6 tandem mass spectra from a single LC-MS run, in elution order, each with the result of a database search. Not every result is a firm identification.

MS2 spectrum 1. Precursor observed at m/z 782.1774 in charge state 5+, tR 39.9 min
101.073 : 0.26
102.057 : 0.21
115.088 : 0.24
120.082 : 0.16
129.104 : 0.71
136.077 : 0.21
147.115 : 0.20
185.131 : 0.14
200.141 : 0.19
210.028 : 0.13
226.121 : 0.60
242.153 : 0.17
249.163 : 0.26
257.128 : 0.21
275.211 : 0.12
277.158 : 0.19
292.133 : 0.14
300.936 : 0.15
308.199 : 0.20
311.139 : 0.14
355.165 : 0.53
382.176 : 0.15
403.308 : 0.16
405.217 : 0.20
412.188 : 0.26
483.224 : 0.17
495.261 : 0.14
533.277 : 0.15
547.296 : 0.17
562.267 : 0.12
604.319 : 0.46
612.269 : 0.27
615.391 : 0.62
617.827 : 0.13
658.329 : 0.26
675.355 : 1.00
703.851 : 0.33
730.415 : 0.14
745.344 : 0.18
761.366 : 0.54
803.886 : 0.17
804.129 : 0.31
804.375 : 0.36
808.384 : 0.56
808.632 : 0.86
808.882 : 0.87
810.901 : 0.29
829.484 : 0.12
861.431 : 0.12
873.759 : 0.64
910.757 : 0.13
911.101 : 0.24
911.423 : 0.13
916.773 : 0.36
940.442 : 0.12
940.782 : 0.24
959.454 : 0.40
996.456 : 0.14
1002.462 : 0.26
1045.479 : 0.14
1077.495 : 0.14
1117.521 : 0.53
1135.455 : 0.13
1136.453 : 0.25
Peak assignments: y1 +K at 147.12; y2 +K at 275.21; y3 +K at 403.31; y5 +PD at 615.39; y5 2+ at 308.20; y6 +D at 730.42; y7 +V at 829.48; y10 2+ +FEE at 617.83; y12 2+ +GD at 703.85; y13 2+ +D at 761.37; y14 2+ +V at 810.90; y15 2+ +T at 861.43; y20 2+ at 1117.52; y20 3+ at 745.34; y24 3+ at 873.76; y25 3+ +E at 916.77; y26 3+ +A at 940.44; y27 3+ +G at 959.45; y28 3+ +E at 1002.46; y30 3+ +PQ at 1077.50; b2 +LY at 277.16; b3 +Q at 405.22; b4 +Q at 533.28; b5 +A at 604.32; b6 +A at 675.36; y1-H2O at 129.10; b6-NH3 at 658.33; a2 at 249.16; int(AK) at 200.14; int(PQ) at 226.12; int(QQ) at 257.13; int(YQ) at 292.13; int(PQE) at 355.17; int(PQEG) at 412.19; int(PQEGA) at 483.22; int(PQEGAE) at 612.27; immonium Q at 101.07; immonium E at 102.06; immonium F at 120.08; immonium Y at 136.08; y26 3+ M+1 at 940.78
Ranked matches:
* LYQQAAPQEGAEGEAKPADDNTVDGDFEEVDPDKKK via the M+2 peak (secure)
Modified residues: none | Calculated monoisotopic mass: 3903.7923 Da | Bonds covered: 22 of 35

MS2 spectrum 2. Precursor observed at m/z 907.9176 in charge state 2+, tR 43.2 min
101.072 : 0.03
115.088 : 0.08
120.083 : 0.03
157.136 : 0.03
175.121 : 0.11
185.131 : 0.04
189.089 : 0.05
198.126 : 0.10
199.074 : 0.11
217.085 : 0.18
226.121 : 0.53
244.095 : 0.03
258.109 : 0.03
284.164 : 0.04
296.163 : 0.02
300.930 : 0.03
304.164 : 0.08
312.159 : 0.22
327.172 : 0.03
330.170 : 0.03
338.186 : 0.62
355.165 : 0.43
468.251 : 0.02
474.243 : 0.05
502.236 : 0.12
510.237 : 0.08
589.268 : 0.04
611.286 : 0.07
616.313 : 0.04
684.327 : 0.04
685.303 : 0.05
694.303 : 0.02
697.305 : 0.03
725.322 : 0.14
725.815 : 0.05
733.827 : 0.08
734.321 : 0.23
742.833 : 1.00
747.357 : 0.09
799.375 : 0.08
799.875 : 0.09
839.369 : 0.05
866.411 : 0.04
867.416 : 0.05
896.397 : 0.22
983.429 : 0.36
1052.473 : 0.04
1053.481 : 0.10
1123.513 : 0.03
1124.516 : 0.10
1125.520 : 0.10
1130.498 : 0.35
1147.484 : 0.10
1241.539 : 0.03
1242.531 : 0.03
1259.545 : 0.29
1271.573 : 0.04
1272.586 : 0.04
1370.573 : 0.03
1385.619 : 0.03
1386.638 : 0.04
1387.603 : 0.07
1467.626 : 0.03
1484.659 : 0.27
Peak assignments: y1 +R at 175.12; y2 +Y at 338.19; y4 +GD at 510.24; y5 +T at 611.29; y7 +NN at 839.37; y8 +G at 896.40; y9 +S at 983.43; y10 +F at 1130.50; y11 +E at 1259.55; y12 +Q at 1387.60; y12 2+ at 694.30; y13 +P at 1484.66; y13 2+ at 742.83; y14 2+ +L at 799.38; b2 +DT at 217.09; b3 +L at 330.17; b6 +PQE at 684.33; y11-H2O at 1241.54; y12-NH3 at 1370.57; y12-H2O 2+ at 685.30; y13-NH3 at 1467.63; y13-H2O 2+ at 733.83; y13-NH3 2+ at 734.32; b2-H2O at 199.07; b3-H2O at 312.16; a2 at 189.09; int(PQ-CO) at 198.13; int(PQ) at 226.12; int(QE) at 258.11; int(PQE) at 355.17; int(LPQE) at 468.25; int(PQEF) at 502.24; int(PQEFS) at 589.27; immonium Q at 101.07; immonium F at 120.08; y14 2+ M+1 at 799.88; y11-H2O M+1 at 1242.53
Ranked matches:
* DTLPQEFSGNNTGDYR via the M+1 peak (secure)
Modified residues: none | Calculated monoisotopic mass: 1812.7915 Da | Bonds covered: 12 of 15

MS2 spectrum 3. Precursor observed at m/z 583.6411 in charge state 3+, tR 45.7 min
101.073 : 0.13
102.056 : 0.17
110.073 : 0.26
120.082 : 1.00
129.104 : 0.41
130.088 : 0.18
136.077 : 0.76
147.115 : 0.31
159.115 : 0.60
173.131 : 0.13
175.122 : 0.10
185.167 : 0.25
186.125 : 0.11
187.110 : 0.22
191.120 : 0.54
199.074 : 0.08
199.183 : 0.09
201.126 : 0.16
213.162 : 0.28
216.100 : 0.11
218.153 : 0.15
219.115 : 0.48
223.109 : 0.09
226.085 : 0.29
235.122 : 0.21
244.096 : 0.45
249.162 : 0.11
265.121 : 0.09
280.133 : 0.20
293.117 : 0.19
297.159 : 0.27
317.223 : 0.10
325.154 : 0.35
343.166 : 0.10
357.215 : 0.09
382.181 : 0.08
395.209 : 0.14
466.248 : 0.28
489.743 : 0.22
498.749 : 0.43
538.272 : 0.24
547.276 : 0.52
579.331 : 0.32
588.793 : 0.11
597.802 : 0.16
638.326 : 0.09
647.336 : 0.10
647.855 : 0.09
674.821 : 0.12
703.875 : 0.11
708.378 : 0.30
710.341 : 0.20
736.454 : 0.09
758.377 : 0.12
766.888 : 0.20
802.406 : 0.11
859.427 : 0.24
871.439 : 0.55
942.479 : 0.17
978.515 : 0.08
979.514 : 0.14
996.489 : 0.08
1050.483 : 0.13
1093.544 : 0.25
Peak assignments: y1 +K at 147.12; y6 at 758.38; y7 +T at 859.43; y8 +H at 996.49; y8 2+ at 498.75; y9 +P at 1093.54; y9 2+ at 547.28; y10 2+ +T at 597.80; y11 2+ +V at 647.34; y12 2+ +L at 703.88; b2 +EN at 244.10; b3 +V at 343.17; y1-H2O at 129.10; y1-NH3 at 130.09; y8-H2O 2+ at 489.74; y9-H2O 2+ at 538.27; y10-H2O 2+ at 588.79; y11-H2O 2+ at 638.33; b2-H2O at 226.09; b3-H2O at 325.15; a1 at 102.06; a2 at 216.10; int(VT-CO) at 173.13; int(VL-CO) at 185.17; int(AF-CO) at 191.12; int(VT) at 201.13; int(VL) at 213.16; int(AF) at 219.12; int(PH) at 235.12; int(YT) at 265.12; int(AFY) at 382.18; immonium H at 110.07; immonium F at 120.08; immonium Y at 136.08
Ranked matches:
* ENVLVTPHTAFYTT(+27.99)K (uncertain)
* ENVLVTPHTAFYT(+27.99)TK (uncertain)

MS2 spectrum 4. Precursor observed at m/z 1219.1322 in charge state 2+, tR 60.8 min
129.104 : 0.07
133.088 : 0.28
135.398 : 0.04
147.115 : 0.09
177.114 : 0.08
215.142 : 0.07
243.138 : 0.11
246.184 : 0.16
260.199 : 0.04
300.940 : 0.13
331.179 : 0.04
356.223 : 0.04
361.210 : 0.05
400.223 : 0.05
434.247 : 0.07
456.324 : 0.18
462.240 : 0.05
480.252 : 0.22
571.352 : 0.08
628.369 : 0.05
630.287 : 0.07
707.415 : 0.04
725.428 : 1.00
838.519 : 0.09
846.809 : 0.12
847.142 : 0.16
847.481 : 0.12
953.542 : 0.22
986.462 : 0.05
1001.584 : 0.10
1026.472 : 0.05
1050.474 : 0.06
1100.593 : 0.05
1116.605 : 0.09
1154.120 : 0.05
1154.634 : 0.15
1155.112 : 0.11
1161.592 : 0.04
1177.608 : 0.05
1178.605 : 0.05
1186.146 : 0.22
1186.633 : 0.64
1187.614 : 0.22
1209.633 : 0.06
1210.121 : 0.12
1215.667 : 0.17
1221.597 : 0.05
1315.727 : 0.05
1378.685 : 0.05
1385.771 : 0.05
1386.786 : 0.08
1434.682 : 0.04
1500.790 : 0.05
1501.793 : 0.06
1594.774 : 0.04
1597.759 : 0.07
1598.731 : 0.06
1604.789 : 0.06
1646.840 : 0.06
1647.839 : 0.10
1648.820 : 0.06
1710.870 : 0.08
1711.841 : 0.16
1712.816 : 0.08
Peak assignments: y1 +K at 147.12; y2 +V at 246.18; y3 +D at 361.21; y5 +PL at 571.35; y6 +G at 628.37; y7 +P at 725.43; y8 +L at 838.52; y9 +Y at 1001.58; y10 +D at 1116.61; y11 +V at 1215.67; y13 +AV at 1385.77; y14 +D at 1500.79; y15 +F at 1647.84; y21 2+ at 1161.59; b4 at 400.22; b15 at 1712.82; y1-H2O at 129.10; y7-H2O at 707.42; precursor-H2O 2+ at 1210.12; int(PGPLD) at 480.25; y13 M+1 at 1386.79; y14 M+1 at 1501.79
Ranked matches:
* DKGVQMMFDAVVDYLPGPLDVK (favoured)

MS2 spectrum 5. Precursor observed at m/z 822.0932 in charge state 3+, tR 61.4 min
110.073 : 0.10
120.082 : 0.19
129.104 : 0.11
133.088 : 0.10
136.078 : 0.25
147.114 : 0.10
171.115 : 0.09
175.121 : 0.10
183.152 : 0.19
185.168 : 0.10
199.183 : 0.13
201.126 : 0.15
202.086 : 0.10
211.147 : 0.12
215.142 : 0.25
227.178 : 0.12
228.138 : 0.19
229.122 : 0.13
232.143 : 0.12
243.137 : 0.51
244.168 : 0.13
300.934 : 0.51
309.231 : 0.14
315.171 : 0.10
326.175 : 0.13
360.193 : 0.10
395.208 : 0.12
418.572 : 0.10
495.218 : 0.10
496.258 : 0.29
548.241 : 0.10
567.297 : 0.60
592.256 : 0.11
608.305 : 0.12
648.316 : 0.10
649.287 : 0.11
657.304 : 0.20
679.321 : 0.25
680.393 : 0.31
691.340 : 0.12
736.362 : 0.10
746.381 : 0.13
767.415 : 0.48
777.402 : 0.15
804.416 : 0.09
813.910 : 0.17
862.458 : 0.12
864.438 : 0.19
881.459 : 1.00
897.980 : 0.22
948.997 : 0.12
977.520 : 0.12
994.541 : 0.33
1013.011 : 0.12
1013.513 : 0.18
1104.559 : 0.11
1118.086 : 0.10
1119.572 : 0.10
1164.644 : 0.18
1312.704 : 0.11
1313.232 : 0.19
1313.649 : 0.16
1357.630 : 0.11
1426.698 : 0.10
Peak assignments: y1 +R at 175.12; y2 +G at 232.14; y3 +Y at 395.21; y4 +T at 496.26; y5 +A at 567.30; y7 +SL at 767.42; y8 +N at 881.46; y9 +I at 994.54; y11 +GL at 1164.64; y18 2+ at 949.00; y19 2+ +E at 1013.51; b2 +ID at 229.12; b3 +P at 326.18; b13 at 1357.63; y8-NH3 at 864.44; y9-NH3 at 977.52; a2 at 201.13; int(INS) at 315.17; immonium Y at 136.08
Ranked matches:
* IDPIETPEGPNIGLINSLATYGR + an aluminium ion in place of three protons (+23.958 Da) (site open) (probable)

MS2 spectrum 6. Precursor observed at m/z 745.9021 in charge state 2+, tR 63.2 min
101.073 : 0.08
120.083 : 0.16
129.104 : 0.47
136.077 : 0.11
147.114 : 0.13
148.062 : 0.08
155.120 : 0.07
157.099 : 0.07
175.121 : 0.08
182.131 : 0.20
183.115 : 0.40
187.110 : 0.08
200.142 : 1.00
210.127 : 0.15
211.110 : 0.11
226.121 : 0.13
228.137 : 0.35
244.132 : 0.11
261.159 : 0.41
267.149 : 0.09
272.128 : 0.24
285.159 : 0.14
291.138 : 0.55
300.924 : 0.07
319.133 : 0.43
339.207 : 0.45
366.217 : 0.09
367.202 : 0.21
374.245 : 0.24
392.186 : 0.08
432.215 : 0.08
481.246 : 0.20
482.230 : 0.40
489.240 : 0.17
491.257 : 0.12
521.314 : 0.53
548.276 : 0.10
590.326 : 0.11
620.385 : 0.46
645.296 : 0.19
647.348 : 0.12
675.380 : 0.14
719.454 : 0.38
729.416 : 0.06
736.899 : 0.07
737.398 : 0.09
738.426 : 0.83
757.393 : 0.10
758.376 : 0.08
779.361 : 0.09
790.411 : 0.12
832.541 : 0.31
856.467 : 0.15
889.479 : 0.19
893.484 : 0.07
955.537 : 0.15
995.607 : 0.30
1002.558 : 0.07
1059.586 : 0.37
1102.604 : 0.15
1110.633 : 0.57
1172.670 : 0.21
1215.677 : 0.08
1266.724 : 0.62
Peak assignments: y1 +R at 175.12; y4 +KWW at 675.38; y5 +D at 790.41; y6 +V at 889.48; y7 +L at 1002.56; y8 +G at 1059.59; y9 +L at 1172.67; b2 +(+26.02)-EY at 319.13; b3 +L at 432.22; b4 +G at 489.24; a2 at 291.14; precursor-H2O 2+ at 736.90; immonium Y at 136.08; precursor-H2O 2+ M+1 at 737.40
Ranked matches:
* (+26.02)-EYLGLVDKWWR (favoured)

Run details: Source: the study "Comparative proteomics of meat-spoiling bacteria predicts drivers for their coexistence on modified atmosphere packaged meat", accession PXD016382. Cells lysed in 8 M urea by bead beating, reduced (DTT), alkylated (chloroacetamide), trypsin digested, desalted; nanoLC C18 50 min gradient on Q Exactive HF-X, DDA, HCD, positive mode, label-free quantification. Cleavage enzyme: trypsin. Measured on Q Exactive HF-X (HCD).